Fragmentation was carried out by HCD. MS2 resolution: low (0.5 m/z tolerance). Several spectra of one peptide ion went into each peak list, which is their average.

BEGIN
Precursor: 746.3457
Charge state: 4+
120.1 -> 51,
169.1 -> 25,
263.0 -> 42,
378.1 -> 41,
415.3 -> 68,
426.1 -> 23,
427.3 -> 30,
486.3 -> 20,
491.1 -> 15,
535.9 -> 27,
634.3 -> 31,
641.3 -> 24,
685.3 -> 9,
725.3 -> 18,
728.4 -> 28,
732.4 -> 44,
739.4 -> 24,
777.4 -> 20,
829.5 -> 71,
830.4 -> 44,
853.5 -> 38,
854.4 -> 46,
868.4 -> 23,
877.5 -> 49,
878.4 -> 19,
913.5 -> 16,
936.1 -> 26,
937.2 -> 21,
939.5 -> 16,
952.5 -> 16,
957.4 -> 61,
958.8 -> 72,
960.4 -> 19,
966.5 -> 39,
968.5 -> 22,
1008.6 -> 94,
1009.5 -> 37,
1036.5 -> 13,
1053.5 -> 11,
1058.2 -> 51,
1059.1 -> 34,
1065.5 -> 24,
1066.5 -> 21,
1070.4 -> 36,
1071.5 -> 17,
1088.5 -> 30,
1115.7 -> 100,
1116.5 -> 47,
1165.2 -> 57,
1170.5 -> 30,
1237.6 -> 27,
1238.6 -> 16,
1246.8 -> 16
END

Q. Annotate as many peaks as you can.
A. 415.3 = y7(2+), 486.3 = y4-18 or y13(3+), 491.1 = b4, 685.3 = b17(3+), 725.3 = a6, 732.4 = y6, 777.4 = y20(3+), 829.5 = y7, 830.4 = y7 isotope, 868.4 = b7, 877.5 = y15(2+), 913.5 = y8-17, 957.4 = y24(3+), 958.8 = y16(2+), 1008.6 = y17(2+), 1058.2 = y18(2+), 1088.5 = y10, 1115.7 = y19(2+), 1165.2 = y20(2+), 1237.6 = y21-18(2+), 1246.8 = y21(2+)

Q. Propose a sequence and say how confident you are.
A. LDM(ox)DYVDVVYC(cam)HRPDASTPVEETVR, 0.99

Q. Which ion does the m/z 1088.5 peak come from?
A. The identity of the m/z 1088.5 peak is y10: the last 10 residues (ASTPVEETVR), charge 1+.

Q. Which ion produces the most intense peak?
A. It is y19(2+) at m/z 1115.7: the last 19 residues (DVVYCHRPDASTPVEETVR), charge 2+.